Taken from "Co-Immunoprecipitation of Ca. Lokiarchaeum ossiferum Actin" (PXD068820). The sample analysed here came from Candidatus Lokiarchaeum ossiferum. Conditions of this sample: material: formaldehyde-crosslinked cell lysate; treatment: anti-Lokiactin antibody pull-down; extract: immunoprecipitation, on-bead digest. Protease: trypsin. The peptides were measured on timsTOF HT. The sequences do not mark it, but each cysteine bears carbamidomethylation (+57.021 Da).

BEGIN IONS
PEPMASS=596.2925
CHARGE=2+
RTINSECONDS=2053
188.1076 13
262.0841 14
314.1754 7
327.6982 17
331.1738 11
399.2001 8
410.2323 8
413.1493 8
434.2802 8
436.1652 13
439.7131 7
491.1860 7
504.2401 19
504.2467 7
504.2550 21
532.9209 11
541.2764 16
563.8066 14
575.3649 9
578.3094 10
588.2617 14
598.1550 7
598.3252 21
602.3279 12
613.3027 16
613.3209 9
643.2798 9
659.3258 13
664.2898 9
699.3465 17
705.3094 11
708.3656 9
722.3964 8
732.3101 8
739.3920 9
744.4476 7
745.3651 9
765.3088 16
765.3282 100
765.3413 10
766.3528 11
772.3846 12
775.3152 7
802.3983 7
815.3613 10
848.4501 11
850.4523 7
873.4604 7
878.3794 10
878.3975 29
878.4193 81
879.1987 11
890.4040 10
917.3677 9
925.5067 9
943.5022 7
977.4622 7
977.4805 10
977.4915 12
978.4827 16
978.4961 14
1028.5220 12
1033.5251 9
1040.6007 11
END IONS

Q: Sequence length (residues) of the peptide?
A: 10 residues long.

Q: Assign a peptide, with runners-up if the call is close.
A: DVVITCPMEK
Est. probability: 99%

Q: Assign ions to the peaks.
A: y6 at 765.3282, y7 at 878.4193, y8 at 977.4805, y5 at 664.2898, y4 at 504.2467, b3 at 314.1754, y7++ at 439.7131

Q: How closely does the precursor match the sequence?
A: Taking 596.2910 as the calculated m/z, the error equals +2.4 ppm.

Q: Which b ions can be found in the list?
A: b3.